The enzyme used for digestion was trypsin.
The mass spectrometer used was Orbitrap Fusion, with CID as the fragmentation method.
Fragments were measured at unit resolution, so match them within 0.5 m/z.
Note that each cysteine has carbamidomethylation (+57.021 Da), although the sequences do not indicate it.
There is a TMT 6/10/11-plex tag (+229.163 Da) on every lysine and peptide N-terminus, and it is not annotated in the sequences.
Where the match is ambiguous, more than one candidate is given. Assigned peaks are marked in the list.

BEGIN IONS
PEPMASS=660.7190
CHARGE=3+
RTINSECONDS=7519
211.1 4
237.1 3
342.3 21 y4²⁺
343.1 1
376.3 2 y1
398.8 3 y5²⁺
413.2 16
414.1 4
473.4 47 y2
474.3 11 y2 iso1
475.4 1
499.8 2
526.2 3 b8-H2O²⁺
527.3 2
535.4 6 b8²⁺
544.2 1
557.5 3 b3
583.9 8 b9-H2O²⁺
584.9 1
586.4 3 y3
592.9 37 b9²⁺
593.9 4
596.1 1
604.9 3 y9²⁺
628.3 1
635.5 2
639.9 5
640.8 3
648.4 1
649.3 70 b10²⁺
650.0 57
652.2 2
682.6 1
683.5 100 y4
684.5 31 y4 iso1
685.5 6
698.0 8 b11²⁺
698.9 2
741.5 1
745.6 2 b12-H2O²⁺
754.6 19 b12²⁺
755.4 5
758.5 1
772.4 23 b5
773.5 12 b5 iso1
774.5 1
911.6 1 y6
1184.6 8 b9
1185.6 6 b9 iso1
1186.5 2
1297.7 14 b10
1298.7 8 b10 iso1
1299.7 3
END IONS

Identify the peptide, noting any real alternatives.
VEVSQPEADLPLPK 95%

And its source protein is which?
Protein AHNAK2 (AHNAK2, Q8IVF2), residues 5111 to 5124.

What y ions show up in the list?
y1, y2, y3, y4, y5, y6 and y9.

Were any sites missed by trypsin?
The peptide contains none.